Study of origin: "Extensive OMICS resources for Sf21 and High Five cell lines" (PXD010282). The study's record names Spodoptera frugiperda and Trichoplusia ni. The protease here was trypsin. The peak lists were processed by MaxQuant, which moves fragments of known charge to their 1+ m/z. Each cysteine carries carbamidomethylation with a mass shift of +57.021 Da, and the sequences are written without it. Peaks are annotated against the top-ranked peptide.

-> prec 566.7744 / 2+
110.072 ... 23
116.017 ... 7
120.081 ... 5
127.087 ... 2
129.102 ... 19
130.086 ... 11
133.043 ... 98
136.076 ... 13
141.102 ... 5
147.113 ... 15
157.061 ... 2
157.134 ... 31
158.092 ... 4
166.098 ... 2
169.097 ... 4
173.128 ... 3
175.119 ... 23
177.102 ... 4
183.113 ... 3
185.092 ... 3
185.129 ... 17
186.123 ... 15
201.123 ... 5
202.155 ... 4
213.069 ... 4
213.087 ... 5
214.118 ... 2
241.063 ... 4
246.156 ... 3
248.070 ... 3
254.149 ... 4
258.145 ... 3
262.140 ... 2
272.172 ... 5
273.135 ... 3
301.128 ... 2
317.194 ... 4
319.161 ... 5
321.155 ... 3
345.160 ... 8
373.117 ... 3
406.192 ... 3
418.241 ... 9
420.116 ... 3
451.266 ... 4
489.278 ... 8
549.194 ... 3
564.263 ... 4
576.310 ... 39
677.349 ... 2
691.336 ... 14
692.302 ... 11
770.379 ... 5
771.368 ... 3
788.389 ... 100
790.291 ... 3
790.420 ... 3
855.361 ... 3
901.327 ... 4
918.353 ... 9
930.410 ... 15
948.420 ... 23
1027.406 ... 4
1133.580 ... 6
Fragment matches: y8 at 788.389, imm C(cam) at 133.043, y6 at 576.310, a2 at 157.134, y1 at 175.119, y9 at 948.420, b2 at 185.129, y9-H2O at 930.410, y7 at 691.336, y4 at 418.241, b3 at 345.160, y5 at 489.278, y8-H2O at 770.379, internal PD at 213.087, y1-NH3 at 158.092, y3 at 317.194, y8-NH3 at 771.368, internal CPD at 373.117, y2 at 246.156, internal PD-CO at 185.092
Ranking:
- ALCPDSATAAR (confidence 99%)
Monoisotopic mass: 1131.5343 Da
Precursor error: -0.0 ppm
Cleavages seen: 9 of 10
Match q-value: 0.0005
Precursor neutral mass: 1131.534 Da